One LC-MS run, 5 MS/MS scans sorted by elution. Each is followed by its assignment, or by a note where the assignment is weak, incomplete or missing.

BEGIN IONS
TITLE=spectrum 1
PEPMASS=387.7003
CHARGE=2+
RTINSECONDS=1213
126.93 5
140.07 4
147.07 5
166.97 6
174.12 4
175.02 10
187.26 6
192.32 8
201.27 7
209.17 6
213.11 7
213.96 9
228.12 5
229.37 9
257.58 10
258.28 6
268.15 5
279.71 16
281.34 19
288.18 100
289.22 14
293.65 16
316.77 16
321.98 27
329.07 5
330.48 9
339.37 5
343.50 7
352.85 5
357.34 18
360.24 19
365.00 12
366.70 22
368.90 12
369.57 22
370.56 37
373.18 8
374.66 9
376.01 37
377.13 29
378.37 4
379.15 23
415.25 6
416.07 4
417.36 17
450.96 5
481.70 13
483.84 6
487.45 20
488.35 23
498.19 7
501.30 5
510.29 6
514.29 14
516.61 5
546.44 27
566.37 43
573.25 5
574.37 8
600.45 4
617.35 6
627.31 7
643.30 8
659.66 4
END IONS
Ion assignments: [(174.12, "b1"), (175.02, "y1"), (288.18, "b2 or y2"), (487.45, "y5"), (600.45, "b6")]
Ranked matches: {"[+42.0106]-MNAAGIR": "65%"}

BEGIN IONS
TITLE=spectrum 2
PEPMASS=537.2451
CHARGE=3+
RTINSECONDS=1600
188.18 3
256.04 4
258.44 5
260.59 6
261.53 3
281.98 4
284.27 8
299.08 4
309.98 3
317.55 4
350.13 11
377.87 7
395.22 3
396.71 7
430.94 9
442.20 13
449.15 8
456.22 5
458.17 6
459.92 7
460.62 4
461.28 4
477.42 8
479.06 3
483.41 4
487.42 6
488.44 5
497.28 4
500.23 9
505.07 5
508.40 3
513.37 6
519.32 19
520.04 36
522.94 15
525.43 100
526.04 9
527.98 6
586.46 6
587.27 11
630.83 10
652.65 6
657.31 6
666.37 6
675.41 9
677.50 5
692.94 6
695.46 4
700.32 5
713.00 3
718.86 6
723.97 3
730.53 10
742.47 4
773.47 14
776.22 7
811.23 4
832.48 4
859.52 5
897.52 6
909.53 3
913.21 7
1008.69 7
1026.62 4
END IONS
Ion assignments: [(350.13, "b6²⁺"), (449.15, "b8-H2O²⁺"), (456.22, "y8²⁺"), (458.17, "b8²⁺"), (513.37, "b4"), (522.94, "b9²⁺"), (587.27, "b10-H2O²⁺"), (630.83, "b11-H2O²⁺"), (675.41, "b12²⁺")]
Ranked matches: {"HYVIADTDEM[+15.9949]SANK": "90%"}
Mass error: +2.8 ppm | Protein's organism: Homo sapiens

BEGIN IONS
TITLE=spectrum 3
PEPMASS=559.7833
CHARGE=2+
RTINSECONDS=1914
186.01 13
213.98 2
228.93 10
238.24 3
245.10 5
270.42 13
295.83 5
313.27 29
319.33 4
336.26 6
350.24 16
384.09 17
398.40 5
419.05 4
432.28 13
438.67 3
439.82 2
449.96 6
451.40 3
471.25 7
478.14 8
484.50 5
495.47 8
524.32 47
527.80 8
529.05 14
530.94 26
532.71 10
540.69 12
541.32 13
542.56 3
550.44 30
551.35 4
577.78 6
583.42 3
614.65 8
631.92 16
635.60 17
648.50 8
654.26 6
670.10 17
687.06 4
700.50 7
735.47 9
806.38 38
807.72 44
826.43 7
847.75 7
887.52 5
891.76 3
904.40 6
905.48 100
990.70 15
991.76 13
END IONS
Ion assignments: [(186.01, "a2"), (313.27, "b3"), (432.28, "y4"), (541.32, "b5-NH3"), (550.44, "p-H2O²⁺"), (735.47, "y6"), (806.38, "y7"), (905.48, "y8")]
Ranked matches: {"NVVAC[+71.0371]ESIGR": "90%"}
Protein's organism: Homo sapiens

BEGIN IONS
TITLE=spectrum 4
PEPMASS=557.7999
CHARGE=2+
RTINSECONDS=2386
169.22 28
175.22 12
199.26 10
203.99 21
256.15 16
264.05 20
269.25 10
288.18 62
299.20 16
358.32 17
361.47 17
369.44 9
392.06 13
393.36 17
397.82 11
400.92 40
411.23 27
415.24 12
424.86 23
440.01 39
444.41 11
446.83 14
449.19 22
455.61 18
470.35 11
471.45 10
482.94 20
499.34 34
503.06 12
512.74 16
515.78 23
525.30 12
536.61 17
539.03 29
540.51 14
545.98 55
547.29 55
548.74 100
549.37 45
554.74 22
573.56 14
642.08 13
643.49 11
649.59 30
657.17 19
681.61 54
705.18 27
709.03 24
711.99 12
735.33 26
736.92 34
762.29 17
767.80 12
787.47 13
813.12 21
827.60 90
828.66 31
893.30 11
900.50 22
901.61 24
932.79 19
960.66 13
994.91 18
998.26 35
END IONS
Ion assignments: [(203.99, "y2"), (288.18, "b2"), (548.74, "p-H2O²⁺"), (643.49, "y7"), (827.60, "y9"), (828.66, "y9 13C")]
Ranked matches: {"C[+71.0371]ILAGDPAVGK": "90%"}
Protein's organism: Homo sapiens

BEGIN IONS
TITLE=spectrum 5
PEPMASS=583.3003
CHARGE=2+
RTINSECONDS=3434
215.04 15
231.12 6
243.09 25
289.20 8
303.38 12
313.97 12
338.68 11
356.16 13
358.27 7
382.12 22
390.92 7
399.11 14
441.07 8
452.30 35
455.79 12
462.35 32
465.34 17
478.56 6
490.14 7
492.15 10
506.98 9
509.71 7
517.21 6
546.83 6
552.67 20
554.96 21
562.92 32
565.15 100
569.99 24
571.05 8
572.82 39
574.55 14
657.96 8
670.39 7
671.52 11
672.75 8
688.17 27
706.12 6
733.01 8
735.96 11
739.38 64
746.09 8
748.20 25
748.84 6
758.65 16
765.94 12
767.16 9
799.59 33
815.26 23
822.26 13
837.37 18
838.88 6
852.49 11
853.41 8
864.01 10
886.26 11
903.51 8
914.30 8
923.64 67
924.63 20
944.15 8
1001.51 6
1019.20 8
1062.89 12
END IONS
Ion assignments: [(215.04, "a2"), (243.09, "b2"), (303.38, "y3"), (313.97, "b3"), (399.11, "a4"), (462.35, "y8²⁺"), (565.15, "y5"), (574.55, "p-H2O²⁺"), (739.38, "y6"), (748.20, "b6"), (852.49, "y7"), (923.64, "y8"), (924.63, "y8 13C"), (1001.51, "b9-H2O")]
Ranked matches: {"LEALC[+71.0371]FDGVK": "90%"}
Protein's organism: Homo sapiens

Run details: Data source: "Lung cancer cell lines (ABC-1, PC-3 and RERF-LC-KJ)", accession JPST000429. The sample was taken from Homo sapiens. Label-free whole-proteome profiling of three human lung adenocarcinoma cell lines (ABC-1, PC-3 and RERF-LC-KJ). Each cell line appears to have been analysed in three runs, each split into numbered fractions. Conditions of this sample: strain: RERF-LC-KJ; material: cells; health: lung adenocarcinoma. Protease for the digest: trypsin. Run on LTQ Orbitrap, fragmented with CID. Fragment m/z values are accurate only to about 0.5.